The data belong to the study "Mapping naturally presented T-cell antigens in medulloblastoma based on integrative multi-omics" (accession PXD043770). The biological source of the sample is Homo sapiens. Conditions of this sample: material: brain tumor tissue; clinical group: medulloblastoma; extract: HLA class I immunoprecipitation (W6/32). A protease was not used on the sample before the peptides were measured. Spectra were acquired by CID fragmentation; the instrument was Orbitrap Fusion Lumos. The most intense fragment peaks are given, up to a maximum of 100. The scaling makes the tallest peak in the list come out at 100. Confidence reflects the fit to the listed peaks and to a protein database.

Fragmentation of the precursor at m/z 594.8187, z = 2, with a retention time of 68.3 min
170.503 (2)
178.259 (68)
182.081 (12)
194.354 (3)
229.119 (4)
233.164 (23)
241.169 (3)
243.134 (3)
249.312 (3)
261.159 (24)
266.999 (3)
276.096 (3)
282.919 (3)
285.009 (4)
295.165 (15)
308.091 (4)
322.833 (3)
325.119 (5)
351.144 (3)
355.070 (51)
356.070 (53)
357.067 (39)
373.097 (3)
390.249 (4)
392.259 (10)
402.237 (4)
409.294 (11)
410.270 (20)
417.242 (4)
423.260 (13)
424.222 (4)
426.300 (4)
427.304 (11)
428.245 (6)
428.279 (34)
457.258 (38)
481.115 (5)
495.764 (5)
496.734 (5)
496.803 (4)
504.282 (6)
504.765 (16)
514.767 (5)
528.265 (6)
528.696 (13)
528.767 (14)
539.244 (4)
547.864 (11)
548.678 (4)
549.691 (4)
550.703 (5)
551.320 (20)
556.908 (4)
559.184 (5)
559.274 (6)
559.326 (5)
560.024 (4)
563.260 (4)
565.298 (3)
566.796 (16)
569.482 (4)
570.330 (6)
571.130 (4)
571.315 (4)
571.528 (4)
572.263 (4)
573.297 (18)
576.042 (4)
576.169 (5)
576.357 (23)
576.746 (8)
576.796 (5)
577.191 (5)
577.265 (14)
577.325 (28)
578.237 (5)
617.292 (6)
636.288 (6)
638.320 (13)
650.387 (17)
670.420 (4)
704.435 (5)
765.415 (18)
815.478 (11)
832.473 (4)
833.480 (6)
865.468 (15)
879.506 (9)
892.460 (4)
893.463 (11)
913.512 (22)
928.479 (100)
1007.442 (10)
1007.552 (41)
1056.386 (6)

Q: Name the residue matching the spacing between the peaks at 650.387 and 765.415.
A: Subtraction gives 115.028, which matches the residue mass of aspartate (D) (115.027).

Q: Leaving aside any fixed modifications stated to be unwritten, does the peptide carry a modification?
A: No, there is none to report.

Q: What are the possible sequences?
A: LFYDVKLQY, secure

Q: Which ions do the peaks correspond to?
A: 928.479 = y7; 1007.552 = b8; 261.159 = b2; 233.164 = a2; 551.320 = y4; 765.415 = y6; 650.387 = y5; 638.320 = b5; 182.081 = y1; 879.506 = b7; 504.282 = b8++; 495.764 = b8-NH3++; 539.244 = b4; 424.222 = b3
Likely interfering peptide: M[Oxidation]EQVIFKYL (2+, m/z 593.81): 295.165 = y2; 423.260 = y3; 570.330 = y4; 617.292 = b5; 892.460 = b7